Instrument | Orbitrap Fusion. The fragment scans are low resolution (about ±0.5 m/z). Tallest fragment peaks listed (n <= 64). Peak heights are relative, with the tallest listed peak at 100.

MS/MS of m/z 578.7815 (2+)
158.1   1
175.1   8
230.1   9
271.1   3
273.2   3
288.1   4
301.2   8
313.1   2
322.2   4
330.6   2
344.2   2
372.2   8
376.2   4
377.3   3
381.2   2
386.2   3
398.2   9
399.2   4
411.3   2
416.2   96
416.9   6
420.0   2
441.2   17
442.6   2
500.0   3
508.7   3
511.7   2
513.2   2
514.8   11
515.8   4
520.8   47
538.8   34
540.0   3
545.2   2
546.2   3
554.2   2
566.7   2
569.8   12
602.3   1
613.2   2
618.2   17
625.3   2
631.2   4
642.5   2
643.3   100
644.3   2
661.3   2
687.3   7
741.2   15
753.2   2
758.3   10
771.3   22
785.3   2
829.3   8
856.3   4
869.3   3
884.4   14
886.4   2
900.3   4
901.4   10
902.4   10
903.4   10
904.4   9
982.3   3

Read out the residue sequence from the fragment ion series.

At charge 2+, a precursor m/z of 578.7815 gives a neutral mass of 1155.548 Da.

y ions: C-terminus first, starting mass water plus a proton (19.018):
y1 175.1: +156.1 = R
y2 288.1: +113.0 = L/I
y3 416.2: +128.1 = Q
y5 618.2: +202.0 = possibly A + M, or D + S, or T + T (order not shown)
y7 856.3: +238.1 = possibly H + T (order not shown)
From the final y ion to the whole peptide (MH+): 300.3 = A with the terminal +229.16

Beginning at a proton (1.007), read the b ions from the N-terminus:
b1 301.2: +300.2 = A with the terminal +229.16
b2 372.2: +71.0 = A
b 741.2: +369.0 = a gap that this step does not resolve
b 869.3: +128.1 = Q
b 982.3: +113.0 = L/I
Taking water and the last b ion from MH+ leaves 156.2 = R

Across the two ladders, b 372.2 to the complement of y 618.2: 167.2 = a gap that this step does not resolve

Reading, N- to C-terminus: [+229.1629]-AA[gap 167.2][gap 202.0]QLR (unresolved stretches are given as masses). Any L could be I.

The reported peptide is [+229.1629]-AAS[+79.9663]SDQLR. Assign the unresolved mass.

Gap 167.2 -> S[+79.9663] (166.998)
Gap 202.0 -> SD (202.059)
Whole peptide: calculated 1155.549 Da, measured 1155.548.

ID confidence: 95%
Fragment matches: 175.1 (y1) | 271.1 (y2-NH3) | 273.2 (a1) | 288.1 (y2) | 301.2 (b1) | 372.2 (b2) | 398.2 (y3-H2O) | 416.2 (y3) | 441.2 (b3-H3PO4) | 513.2 (y4-H2O) | 569.8 (p-H2O^2+) | 618.2 (y5) | 643.3 (b5-H3PO4) | 644.3 (b5-H3PO4 13C) | 687.3 (y6-H3PO4) | 741.2 (b5) | 758.3 (y7-H3PO4) | 771.3 (b6-H3PO4) | 856.3 (y7) | 869.3 (b6) | 884.4 (b7-H3PO4) | 982.3 (b7)